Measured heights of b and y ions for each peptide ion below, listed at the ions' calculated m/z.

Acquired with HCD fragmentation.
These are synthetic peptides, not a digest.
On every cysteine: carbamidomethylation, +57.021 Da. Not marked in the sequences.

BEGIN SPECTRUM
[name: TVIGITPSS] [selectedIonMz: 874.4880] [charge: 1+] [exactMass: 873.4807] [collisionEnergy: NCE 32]
   Ion m/z  Intensity      label
================================
  193.0819         11         y2
  201.1234         53         b2
  290.1347        100         y3
  314.2074         14         b3
  371.2289         74         b4
  391.1823         73         y4
  484.3130         18         b5
  585.3607         17         b6
  674.3719          8         y7
END SPECTRUM

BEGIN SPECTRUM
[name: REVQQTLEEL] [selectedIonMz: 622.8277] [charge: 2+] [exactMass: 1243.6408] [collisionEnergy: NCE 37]
   Ion m/z  Intensity      label
================================
  132.1019         64         y1
  261.1445          7         y2
  286.1510         12         b2
  321.1719          9       b5++
  371.6957         18       b6++
  385.2194         34         b3
  513.2780         80         b4
  641.3365         65         b5
  742.3842        100         b6
  855.4683         62         b7
  984.5109         93         b8
 1113.5535         26         b9
END SPECTRUM

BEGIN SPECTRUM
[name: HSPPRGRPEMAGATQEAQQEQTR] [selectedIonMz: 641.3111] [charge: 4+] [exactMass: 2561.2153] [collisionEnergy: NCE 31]
   Ion m/z  Intensity      label
================================
  175.1190         18         y1
  225.0982         17         b2
  276.1666         23         y2
  331.1668          6       y5++
  395.1961          5       y6++
  404.2252         31         y3
  448.8912          7     b13+++
  482.5737         14     b14+++
  507.7650          4       b9++
  525.2599         34     b15+++
  533.2678         64         y4
  568.2741         58     b16+++
  591.9532         18     b17+++
  609.7891          9      y10++
  634.6393          4     b18+++
  644.3060         24     y17+++
  645.3077         11      y11++
  661.3264         89         y5
  672.8331         37      b13++
  673.8184          9      y12++
  677.3256          9     b19+++
  715.3469         20     y19+++
  723.3569         55      b14++
  774.8572          8      y14++
  780.0488          5     y21+++
  787.3862         87      b15++
  789.3849         79         y6
  851.9075        100      b16++
  860.4221         56         y7
  887.4261         50      b17++
  951.4554         21      b18++
  989.4647         21         y8
 1117.5232          5         y9
END SPECTRUM

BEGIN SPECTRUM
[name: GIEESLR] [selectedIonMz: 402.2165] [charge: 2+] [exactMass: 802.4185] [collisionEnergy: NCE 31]
   Ion m/z  Intensity      label
================================
  171.1128         15         b2
  175.1190         38         y1
  288.2030          8         y2
  300.1554          1         b3
  375.2350         28         y3
  504.2776         30         y4
  633.3203        100         y5
END SPECTRUM

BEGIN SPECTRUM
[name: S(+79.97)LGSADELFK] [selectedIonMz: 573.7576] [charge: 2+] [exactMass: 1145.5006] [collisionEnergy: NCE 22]
   Ion m/z  Intensity      label
================================
  147.1128         19         y1
  281.0897         16         b2
  294.1812         15         y2
  338.1112          6         b3
  425.1432          6         b4
  536.3079         11         y4
  651.3348         15         y5
  722.3719         32         y6
  809.4039         62         y7
  866.4254        100         y8
END SPECTRUM

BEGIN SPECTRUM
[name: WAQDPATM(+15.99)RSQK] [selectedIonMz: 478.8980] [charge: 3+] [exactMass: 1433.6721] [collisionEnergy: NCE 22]
   Ion m/z  Intensity      label
================================
  258.1237         22         b2
  386.1823          4         b3
  467.7424         92       y8++
  501.2092          9         b4
  525.2559         22       y9++
  589.2852        100      y10++
  624.8037         93      y11++
  644.7906          3      b11++
  934.4775          3         y8
END SPECTRUM

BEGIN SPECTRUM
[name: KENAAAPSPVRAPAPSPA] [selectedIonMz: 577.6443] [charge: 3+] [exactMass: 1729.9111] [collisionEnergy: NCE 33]
   Ion m/z  Intensity      label
================================
  187.1077        100         y2
  258.1448          3         b2
  274.1397          3         y3
  371.1925          3         y4
  372.1878          2         b3
  443.2249          4         b4
  514.2620          7         b5
  561.3067          4      b11++
  585.2991         18         b6
  596.8253          3      b12++
  610.3195          2         y7
  645.3517          4      b13++
  680.8702         18      b14++
  682.3519          2         b7
  729.3966          9      b15++
  737.3940          3      y16++
  766.4206          3         y8
  769.3839          3         b8
  772.9126         15      b16++
  801.9153          2      y17++
  962.5418          4        y10
END SPECTRUM

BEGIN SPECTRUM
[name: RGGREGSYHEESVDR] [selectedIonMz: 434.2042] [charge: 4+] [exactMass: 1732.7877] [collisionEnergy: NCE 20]
   Ion m/z  Intensity      label
================================
  175.1190         18         y1
  214.1299          1         b2
  238.6268          4       y4++
  278.6512          1       b5++
  290.1459         17         y2
  334.1618         43      b9+++
  367.6694         11       y6++
  377.1760         70     b10+++
  389.2143         11         y3
  420.1902         88     b11+++
  432.2096         31       b8++
  436.1989          4       y7++
  449.2008         19     b12+++
  476.2463         54         y4
  500.7390        100       b9++
  520.5660         41     b14+++
  526.5695          5     y14+++
  565.2603          6      b10++
  589.7573          2      y10++
  605.2889         39         y5
  629.7816          2      b11++
  734.3315         19         y6
END SPECTRUM

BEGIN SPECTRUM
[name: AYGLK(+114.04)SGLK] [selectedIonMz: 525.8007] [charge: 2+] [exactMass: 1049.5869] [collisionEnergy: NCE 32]
   Ion m/z  Intensity      label
================================
  147.1128          6         y1
  235.1077         16         b2
  260.1969          2         y2
  292.1292         13         b3
  317.2183          4         y3
  380.2398          5       y6++
  404.2504         18         y4
  408.7505          8       y7++
  490.2822         17       y8++
  646.3882         24         y5
  759.4723         14         y6
  816.4938        100         y7
  979.5571          4         y8
END SPECTRUM

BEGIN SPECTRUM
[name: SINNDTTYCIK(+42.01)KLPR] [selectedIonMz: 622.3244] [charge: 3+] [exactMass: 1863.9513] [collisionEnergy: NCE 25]
   Ion m/z  Intensity      label
================================
  201.1234         10         b2
  272.1717          2         y2
  315.1663          2         b3
  385.2558          2         y3
  478.7891          1       y7++
  560.3208          4       y8++
  610.8446          5       y9++
  661.3685         13      y10++
  718.8820         12      y11++
  775.9034         19      y12++
  832.9249        100      y13++
END SPECTRUM

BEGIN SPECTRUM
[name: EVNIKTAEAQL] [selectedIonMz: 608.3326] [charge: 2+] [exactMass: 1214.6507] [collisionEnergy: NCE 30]
   Ion m/z  Intensity      label
================================
  132.1019         63         y1
  229.1183         80         b2
  260.1605         66         y2
  331.1976         15         y3
  343.1612        100         b3
  456.2453         41         b4
  478.7560         15       b9++
  632.3250         10         y6
  685.3879         20         b6
  756.4250         24         b7
  760.4199         61         y7
  873.5040         17         y8
  885.4677         49         b8
  956.5048         51         b9
  987.5469         46         y9
 1084.5634         12        b10
END SPECTRUM

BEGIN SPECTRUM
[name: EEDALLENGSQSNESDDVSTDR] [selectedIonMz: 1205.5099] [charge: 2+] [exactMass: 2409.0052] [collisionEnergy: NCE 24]
   Ion m/z  Intensity      label
================================
  175.1190         12         y1
  290.1459         16         y2
  374.1194         16         b3
  391.1936         22         y3
  445.1565         34         b4
  478.2256        100         y4
  558.2406         66         b5
  577.2940         22         y5
  671.3246         53         b6
  692.3210         19         y6
  800.3672         53         b7
  807.3479         22         y7
  894.3799         50         y8
 1023.4225         22         y9
 1137.4655         31        y10
 1224.4974         53        y11
 1352.5560         22        y12
 1439.5881         28        y13
 1496.6095         38        y14
 1610.6525         19        y15
 1739.6951         12        y16
 1852.7792         12        y17
END SPECTRUM